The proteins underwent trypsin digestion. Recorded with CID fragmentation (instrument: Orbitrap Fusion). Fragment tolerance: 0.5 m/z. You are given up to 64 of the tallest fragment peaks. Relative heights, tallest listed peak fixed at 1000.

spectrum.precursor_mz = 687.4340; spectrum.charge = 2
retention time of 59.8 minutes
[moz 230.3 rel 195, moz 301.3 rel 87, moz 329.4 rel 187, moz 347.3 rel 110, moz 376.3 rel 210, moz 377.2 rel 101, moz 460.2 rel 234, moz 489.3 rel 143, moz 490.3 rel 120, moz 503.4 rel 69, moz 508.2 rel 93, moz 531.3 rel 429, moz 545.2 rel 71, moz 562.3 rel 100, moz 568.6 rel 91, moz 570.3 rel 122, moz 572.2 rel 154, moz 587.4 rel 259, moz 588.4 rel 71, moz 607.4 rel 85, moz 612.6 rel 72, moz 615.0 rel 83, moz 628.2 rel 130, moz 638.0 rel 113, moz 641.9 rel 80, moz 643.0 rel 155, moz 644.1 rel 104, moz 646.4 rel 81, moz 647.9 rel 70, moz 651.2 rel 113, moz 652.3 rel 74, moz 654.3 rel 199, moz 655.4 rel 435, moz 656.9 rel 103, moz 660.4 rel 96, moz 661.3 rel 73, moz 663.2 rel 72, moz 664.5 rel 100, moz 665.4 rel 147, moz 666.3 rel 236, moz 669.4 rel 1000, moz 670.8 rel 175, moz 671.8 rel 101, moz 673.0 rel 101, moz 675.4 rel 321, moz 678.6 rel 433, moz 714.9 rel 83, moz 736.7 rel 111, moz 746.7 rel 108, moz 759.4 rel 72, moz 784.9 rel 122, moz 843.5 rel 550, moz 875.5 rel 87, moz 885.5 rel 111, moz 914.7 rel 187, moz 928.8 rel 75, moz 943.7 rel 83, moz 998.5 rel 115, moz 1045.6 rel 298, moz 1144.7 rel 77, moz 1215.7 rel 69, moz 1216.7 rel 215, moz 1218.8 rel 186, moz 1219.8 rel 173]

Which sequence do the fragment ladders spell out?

The precursor at m/z 687.4340, charge 2+, has a neutral mass of 1372.853 Da.

Reading from the C-terminal end, the y series starts at water plus a proton (19.018):
y1 376.3: +357.3 = K(+229.16)
y2 489.3: +113.0 = L/I
y(n) 843.5: +354.2 = residues left unassigned
y(n) 914.7: +71.2 = A
y(n) 1045.6: +130.9 = M
Last y ion to MH+: 328.3 = V with the terminal +229.16

b-ion series, N-terminus onward, starting at 1.007 (a proton):
b2 460.2: +459.2 = a gap that fits D + D, or E + T, or M + V, after taking off the terminal +229.16 (order open)
b3 531.3: +71.1 = A
b(n) 885.5: +354.2 = residues left unassigned
b(n) 998.5: +113.0 = L/I
From the last b ion to the whole peptide (MH+, less water): 357.4 = K(+229.16)

Combined: [TMT6plex]-VMA<gap 354.2>LK[TMT6plex]. These steps give only the mass of each gap. L is written for L/I.

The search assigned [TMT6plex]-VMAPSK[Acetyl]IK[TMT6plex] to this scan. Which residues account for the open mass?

PSK[Acetyl] weighs 354.190, for the gap of 354.2.
The peptide's calculated mass is 1372.852 Da.

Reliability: 0.99
Identified fragments: 843.5 is y5; 678.6 is precursor-H2O++; 531.3 is b3; 1045.6 is y7; 460.2 is b2; 376.3 is y1; 914.7 is y6; 489.3 is y2; 998.5 is b7; 885.5 is b6; 301.3 is a1; 503.4 is a3